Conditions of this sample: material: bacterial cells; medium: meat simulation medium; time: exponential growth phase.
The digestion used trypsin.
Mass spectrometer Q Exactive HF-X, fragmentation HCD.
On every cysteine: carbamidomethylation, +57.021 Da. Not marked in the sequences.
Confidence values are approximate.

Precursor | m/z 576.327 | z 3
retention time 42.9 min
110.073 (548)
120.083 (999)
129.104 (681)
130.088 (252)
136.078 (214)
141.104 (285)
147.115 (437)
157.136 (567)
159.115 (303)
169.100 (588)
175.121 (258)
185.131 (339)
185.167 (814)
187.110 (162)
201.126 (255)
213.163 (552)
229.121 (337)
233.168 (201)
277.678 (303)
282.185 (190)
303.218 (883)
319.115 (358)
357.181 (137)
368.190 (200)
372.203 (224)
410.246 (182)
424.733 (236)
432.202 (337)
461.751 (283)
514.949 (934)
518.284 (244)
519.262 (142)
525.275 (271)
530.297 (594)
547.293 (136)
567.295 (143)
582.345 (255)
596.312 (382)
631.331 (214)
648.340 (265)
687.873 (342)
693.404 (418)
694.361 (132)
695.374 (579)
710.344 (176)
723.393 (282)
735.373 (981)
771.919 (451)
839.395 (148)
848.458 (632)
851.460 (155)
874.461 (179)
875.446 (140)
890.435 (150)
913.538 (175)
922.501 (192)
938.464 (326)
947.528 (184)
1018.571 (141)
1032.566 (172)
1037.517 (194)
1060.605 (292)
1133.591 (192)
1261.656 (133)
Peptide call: IAPAIQDAVISTEDKR
Match probability: 99%
Lower-ranked matches: none close
Modified residues: none; Monoisotopic mass: 1725.9261 Da; Intensity explained: 40%; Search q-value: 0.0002; Observed mass: 1725.959 Da; Order not fixed by the main ion series: I1-A2, E13-D14
Annotated peaks: {"y6": 735.373, "y14+++": 514.949, "y2": 303.218, "y7": 848.458, "a2": 157.136, "y14++": 771.919, "internal PAIQDA": 596.312, "y12++": 687.873, "b2": 185.131, "y13++": 723.393, "internal PAIQD": 525.275, "y5": 648.340, "y1": 175.121, "y7++": 424.733, "y11++": 631.331, "y6++": 368.190, "y10": 1133.591, "b3": 282.185, "y8": 947.528, "internal PAIQ": 410.246, "y9": 1018.571, "internal IQD": 357.181, "y4": 547.293, "y11": 1261.656}
Probable co-eluting peptide: TRNPIIFAFHPSAQK (3+), giving y1 147.115, b3 372.203, y5 530.297, b5 582.345, b8 913.538, b9 1060.605